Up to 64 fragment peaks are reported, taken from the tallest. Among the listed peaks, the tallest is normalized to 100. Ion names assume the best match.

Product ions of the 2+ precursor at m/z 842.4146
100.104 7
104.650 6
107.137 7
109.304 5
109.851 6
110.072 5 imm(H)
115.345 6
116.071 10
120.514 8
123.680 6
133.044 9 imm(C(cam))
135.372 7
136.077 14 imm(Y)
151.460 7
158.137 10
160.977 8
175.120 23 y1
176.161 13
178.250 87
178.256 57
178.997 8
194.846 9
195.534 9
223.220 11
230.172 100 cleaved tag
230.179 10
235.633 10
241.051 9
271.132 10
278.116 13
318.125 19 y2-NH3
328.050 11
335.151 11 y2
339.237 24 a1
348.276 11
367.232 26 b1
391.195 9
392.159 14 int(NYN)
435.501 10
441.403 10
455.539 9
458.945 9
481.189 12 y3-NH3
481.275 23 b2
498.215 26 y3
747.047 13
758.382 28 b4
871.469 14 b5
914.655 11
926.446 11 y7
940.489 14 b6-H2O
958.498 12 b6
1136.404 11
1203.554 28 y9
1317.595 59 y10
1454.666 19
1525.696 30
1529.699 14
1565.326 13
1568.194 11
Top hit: [TMT6plex]-HNYNLSVEYC[Carbamidomethyl]R [0.99]
Molecular formula: C70[13C]4H111N20[15N]O22S | Share of listed intensity explained: 47% | Bond coverage: 8 of 10 | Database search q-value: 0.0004 | Source protein: Methyltransferase type 12 (Dhaf_4464, B8FVR5) | Location: 499-509 | Order not fixed by the main ion series: Y3-N4, V7-E8

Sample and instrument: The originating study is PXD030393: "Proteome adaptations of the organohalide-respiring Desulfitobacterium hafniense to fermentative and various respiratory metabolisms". Derived from Desulfitobacterium hafniense DCB-2. Sample details: strain: DCB-2; material: cells; extract: OFF-Gel peptide fraction; fraction: 09. The proteins had been digested by trypsin. Instrument used: Orbitrap Fusion Lumos. Fragmentation used: HCD.